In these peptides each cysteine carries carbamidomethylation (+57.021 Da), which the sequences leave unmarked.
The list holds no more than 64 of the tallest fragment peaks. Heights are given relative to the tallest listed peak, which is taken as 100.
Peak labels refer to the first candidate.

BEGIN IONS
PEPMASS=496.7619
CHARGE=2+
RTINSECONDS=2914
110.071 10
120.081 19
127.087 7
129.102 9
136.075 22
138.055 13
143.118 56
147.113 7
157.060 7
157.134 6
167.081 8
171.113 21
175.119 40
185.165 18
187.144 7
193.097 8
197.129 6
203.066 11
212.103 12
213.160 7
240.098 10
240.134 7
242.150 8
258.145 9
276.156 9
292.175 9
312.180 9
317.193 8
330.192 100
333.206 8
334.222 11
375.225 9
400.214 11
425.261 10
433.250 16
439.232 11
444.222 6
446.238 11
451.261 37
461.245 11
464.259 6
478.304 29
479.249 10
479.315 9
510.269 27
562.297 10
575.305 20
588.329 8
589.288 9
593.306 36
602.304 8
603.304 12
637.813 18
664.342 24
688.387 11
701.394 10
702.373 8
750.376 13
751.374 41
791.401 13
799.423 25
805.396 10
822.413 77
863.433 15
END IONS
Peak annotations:
m/z 175.12: y1
m/z 317.19: y3
m/z 446.24: y4
m/z 593.31: y5
m/z 664.34: y6
m/z 751.37: y7
m/z 822.41: y8
m/z 461.25: y9++
m/z 171.11: b2
m/z 242.15: b3
m/z 400.21: b5
m/z 143.12: a2
m/z 240.13: int. VAS-H2O
m/z 258.15: int. VAS
m/z 120.08: Imm-F
Best match: AVASAFEAAR
Chance of being right: 99%
Lower-ranked matches: n/a
PTMs: none | Formula: C43H69N13O14 | Mass error: +0.6 ppm | Share of listed intensity explained: 36% | Order not shown by the fragments: none

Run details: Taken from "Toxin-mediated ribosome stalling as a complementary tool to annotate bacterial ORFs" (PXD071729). Source species: Mycobacterium tuberculosis H37Rv. Enzyme used for proteolysis: trypsin. Source instrument: Orbitrap Eclipse.